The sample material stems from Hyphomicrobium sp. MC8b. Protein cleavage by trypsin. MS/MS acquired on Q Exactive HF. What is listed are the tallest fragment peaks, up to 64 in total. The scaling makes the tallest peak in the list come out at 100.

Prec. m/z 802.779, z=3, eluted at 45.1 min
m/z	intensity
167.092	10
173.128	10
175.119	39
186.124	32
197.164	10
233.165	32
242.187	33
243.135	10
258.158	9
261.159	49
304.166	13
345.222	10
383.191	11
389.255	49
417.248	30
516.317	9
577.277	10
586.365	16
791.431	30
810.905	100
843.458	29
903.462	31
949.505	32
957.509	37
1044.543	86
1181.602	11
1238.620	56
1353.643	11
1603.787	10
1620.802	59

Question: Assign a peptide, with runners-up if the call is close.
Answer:
- IKFLVGKPGLDGHSNGAEQIAVR (firm)

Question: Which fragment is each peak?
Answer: 175.12 = y_1 +R; 345.22 = y_3 +AV; 586.37 = y_5 +QI; 843.46 = y_8 +GAE; 957.51 = y_9 +N; 1044.54 = y_10 +S; 1181.60 = y_11 +H; 1238.62 = y_12 +G; 1353.64 = y_13 +D; 1620.80 = y_16 +PGL; 810.91 = y_16^2+; 903.46 = y_18^2+ +GK; 242.19 = b_2 +IK; 389.26 = b_3 +F; 1603.79 = y_16-NH3; 186.12 = b_3-H2O^2+; 233.17 = internal FL-CO; 261.16 = internal FL; 383.19 = internal PGLD; 417.25 = internal FLVG